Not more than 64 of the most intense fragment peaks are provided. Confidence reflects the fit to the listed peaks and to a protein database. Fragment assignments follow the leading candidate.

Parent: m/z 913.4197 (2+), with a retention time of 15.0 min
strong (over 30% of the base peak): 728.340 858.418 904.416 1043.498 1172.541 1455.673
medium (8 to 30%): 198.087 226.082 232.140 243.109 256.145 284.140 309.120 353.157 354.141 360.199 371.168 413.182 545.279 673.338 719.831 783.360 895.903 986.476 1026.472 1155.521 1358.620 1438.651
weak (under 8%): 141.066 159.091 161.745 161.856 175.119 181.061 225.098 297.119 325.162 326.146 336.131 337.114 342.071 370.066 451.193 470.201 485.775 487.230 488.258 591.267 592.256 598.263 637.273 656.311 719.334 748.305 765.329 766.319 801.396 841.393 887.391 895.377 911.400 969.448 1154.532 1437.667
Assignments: no ion series assigned
Possible peptides: unknown
Neutral mass: 1824.825 Da

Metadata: In terms of species, the sample is from Arabidopsis thaliana. Freeze-dried seeds extracted in Tris/sucrose/KCl/MgCl2 buffer with cycloheximide and chloramphenicol; chloroform/methanol precipitation; tryptic digest; Oasis HLB SPE cleanup; nanoAcquity 2-D UPLC coupled to Q Exactive HF. Conditions of this sample: strain: Columbia-0; material: germinating seeds; genotype: wild type; extract: total protein, chloroform/methanol precipitation, tryptic digest. Protease used: trypsin. MS/MS on Q Exactive HF, fragmentation by HCD.